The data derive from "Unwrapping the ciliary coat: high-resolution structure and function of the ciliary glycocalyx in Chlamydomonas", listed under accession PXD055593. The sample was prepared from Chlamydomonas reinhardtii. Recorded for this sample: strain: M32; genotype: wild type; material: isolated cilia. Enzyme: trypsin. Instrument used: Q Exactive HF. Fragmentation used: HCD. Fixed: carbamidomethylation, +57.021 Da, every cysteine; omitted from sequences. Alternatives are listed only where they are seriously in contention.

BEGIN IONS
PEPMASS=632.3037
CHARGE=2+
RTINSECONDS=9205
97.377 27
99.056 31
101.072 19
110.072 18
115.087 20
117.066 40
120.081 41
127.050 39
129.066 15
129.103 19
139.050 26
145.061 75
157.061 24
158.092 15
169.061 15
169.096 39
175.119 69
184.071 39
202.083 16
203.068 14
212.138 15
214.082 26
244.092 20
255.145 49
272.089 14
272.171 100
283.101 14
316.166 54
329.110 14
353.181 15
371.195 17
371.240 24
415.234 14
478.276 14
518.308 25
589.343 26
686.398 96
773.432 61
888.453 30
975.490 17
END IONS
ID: GSGSSDSPAFVPR, 99%
Mods: none
Chemical formula: C53H82N16O20
Share of listed intensity explained: 71%
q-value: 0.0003
Observed mass: 1262.593 Da
Peptide ends: one end was not made by the enzyme
Residues the ladder does not order: G1-S2
Assigned peaks: 117.066 a2, 120.081 imm F, 127.050 b2-H2O, 145.061 b2, 158.092 y1-NH3, 169.096 internal PA, 175.119 y1, 184.071 b3-H2O, 202.083 b3, 203.068 internal SD, 255.145 y2-NH3, 272.171 y2, 316.166 internal PAF, 371.240 y3, 415.234 internal PAFV, 518.308 y4, 589.343 y5, 686.398 y6, 773.432 y7, 888.453 y8, 975.490 y9